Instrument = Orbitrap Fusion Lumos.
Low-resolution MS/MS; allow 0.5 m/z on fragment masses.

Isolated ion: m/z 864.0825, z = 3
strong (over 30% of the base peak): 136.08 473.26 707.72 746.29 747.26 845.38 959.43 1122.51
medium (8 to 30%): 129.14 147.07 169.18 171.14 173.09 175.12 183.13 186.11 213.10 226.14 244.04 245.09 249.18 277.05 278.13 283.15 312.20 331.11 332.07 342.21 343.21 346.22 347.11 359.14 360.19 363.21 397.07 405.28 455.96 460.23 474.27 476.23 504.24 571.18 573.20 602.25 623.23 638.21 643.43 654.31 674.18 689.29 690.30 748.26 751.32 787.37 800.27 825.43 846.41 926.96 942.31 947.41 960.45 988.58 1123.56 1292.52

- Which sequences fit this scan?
  LYQAM[Oxidation]QPVYTSGIYNVGSENPSR
Reliability: 0.99

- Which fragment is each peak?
  136.08  Imm-Y
175.12  y1
249.18  a2
277.05  b2
359.14  y3
405.28  b3
473.26  y4
474.27  y4 M+1
476.23  b4
602.25  y5
623.23  b5
689.29  y6
746.29  y7
747.26  y7 M+1
751.32  b6
845.38  y8
846.41  y8 M+1
947.41  b8
959.43  y9
960.45  y9 M+1
1122.51  y10
1123.56  y10 M+1
1292.52  y12